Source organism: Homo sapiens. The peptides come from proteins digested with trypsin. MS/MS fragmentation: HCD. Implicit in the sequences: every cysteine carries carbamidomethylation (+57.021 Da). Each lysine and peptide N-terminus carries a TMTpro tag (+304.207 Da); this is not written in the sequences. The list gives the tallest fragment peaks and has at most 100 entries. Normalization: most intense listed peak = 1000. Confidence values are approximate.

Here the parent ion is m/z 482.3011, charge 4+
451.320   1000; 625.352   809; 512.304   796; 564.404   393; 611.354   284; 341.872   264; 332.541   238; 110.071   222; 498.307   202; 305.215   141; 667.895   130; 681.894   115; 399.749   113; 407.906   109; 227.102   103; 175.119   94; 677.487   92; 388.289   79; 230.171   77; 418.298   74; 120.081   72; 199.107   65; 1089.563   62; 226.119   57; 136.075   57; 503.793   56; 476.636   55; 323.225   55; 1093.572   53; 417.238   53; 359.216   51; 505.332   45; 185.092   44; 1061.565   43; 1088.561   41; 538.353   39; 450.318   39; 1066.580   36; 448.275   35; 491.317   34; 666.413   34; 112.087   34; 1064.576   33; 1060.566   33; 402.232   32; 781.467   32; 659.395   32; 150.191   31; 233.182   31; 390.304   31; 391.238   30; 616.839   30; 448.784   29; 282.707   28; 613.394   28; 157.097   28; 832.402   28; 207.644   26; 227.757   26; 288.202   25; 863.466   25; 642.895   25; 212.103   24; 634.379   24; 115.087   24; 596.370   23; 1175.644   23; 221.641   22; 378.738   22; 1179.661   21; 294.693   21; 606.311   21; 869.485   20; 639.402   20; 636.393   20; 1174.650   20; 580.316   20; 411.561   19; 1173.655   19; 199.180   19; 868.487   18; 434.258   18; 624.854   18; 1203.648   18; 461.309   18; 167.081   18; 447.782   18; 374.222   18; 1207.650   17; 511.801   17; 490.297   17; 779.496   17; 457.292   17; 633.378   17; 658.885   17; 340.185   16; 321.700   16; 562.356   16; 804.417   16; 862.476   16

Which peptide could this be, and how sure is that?
LSHRPQPELLK (99%)

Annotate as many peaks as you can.
451.320: y1 +K | 564.404: y2 +L | 282.707: y2^2 | 677.487: y3 +L | 418.298: b1 +L | 505.332: b2 +S | 321.700: b3^2 +H | 399.749: b4^2 +R | 448.275: b5^2 +P | 512.304: b6^2 +Q | 341.872: b6^3 | 374.222: b7^3 +P | 625.352: b8^2 +E | 417.238: b8^3 | 681.894: b9^2 +L | 781.467: b4-NH3 | 391.238: b4-NH3^2 | 503.793: b6-NH3^2 | 616.839: b8-NH3^2 | 390.304: a1 | 199.107: internal-PE-CO | 226.119: internal-PQ | 227.102: internal-PE | 340.185: internal-PEL | 110.071: Imm-H | 112.087: Imm-R-NH3 | 305.215: cleaved tag

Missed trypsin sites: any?
Missed sites: 0.

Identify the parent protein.
Max-binding protein MNT (MNT, Q99583), residues 355 to 365.

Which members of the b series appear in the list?
b1, b2, b3, b4, b5, b6, b7, b8 and b9.

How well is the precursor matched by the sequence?
Error in ppm: +2.3 (calculated m/z 482.3000).